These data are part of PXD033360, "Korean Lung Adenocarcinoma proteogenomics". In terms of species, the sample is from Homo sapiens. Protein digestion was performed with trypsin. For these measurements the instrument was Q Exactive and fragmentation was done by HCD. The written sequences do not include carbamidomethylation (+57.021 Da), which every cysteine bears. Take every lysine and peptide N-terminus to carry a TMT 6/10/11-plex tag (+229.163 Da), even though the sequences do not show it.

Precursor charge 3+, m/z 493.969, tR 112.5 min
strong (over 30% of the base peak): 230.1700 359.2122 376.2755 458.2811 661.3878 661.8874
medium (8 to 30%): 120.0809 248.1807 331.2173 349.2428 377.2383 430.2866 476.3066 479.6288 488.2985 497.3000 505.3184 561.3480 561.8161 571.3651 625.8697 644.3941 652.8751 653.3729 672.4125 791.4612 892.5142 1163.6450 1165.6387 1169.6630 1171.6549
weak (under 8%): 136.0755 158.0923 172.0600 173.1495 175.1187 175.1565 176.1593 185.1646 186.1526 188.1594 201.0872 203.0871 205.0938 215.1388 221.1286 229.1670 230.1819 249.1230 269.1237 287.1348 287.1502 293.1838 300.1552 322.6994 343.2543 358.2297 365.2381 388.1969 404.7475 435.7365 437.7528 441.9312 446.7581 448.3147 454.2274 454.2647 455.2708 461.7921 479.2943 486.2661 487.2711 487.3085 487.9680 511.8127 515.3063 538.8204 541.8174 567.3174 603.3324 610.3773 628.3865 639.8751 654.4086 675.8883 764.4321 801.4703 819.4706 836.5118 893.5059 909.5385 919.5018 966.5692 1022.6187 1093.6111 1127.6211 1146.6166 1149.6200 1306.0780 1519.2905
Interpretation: EVITFREK (99%)
Formula: C62[13C]8H116N14[15N]2O18
Bonds covered: 7 of 7
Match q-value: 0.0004
From protein: Adenylyl cyclase-associated protein 1 (CAP1, Q01518)
Location: 114-121
Taxon: Homo sapiens
Observed mass: 1478.885 Da
Peak identities: 376.2755 y1 +K; 505.3184 y2 +E; 331.2173 y3++ +R; 404.7475 y4++ +F; 909.5385 y5 +T; 455.2708 y5++; 1022.6187 y6 +I; 511.8127 y6++; 561.3480 y7++ +V; 359.2122 b1 +E; 458.2811 b2 +V; 571.3651 b3 +I; 672.4125 b4 +T; 488.2985 b6++ +FR; 487.3085 y2-H2O; 644.3941 y3-NH3; 322.6994 y3-NH3++; 791.4612 y4-NH3; 892.5142 y5-NH3; 446.7581 y5-NH3++; 654.4086 b4-H2O; 801.4703 b5-H2O; 479.2943 b6-H2O++; 430.2866 a2; 487.9680 precursor-H2O+++; 215.1388 int IT; 221.1286 int TF-CO; 249.1230 int TF; 120.0809 immonium F; 230.1700 whole tag